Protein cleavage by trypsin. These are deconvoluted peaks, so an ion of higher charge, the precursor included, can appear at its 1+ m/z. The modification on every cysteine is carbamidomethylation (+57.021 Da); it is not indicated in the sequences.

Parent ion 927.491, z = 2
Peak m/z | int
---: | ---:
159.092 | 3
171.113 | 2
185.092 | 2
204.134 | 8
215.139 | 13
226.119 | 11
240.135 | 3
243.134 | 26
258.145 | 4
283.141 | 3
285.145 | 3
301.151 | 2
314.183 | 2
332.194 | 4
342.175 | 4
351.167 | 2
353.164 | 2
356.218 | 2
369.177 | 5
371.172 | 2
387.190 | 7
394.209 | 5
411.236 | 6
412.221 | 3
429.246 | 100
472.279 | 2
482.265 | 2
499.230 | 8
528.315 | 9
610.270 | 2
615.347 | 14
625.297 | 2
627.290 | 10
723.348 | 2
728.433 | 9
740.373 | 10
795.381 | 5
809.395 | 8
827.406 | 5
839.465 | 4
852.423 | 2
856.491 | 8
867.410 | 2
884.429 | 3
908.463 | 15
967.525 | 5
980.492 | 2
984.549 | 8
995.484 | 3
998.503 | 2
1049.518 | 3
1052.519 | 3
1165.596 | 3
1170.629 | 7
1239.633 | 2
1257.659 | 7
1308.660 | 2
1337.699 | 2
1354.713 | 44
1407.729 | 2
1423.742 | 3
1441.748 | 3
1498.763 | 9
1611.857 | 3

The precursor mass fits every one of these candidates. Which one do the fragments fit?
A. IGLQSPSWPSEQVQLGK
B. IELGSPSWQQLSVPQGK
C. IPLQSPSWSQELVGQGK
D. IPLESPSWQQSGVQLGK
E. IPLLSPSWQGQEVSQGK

Best fit: B
Matched b and y fragment ions: 2 for A, 18 for B, 2 for C, 1 for D and 2 for E.

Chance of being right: 99%
Annotated peaks:
204.134 y2
332.194 y3
429.246 y4
528.315 y5
615.347 y6
728.433 y7
856.491 y8
984.549 y9
1170.629 y10
1257.659 y11
1354.713 y12
1441.748 y13
1498.763 y14
1611.857 y15
243.134 b2
356.218 b3
998.503 b9
1239.633 b11
314.183 y3-H2O
411.236 y4-H2O
412.221 y4-NH3
839.465 y8-NH3
967.525 y9-NH3
1337.699 y12-NH3
1423.742 y13-H2O
482.265 b5-H2O
852.423 b8-H2O
980.492 b9-H2O
1308.660 b12-H2O
1407.729 b13-H2O
215.139 a2
171.113 int LG
185.092 int SP
226.119 int PQ
240.135 int LGS-H2O
258.145 int LGS
283.141 int PQG
353.164 int PSW-H2O
371.172 int PSW
387.190 int ELGS
499.230 int PSWQ
627.290 int PSWQQ
740.373 int PSWQQL
159.092 immonium W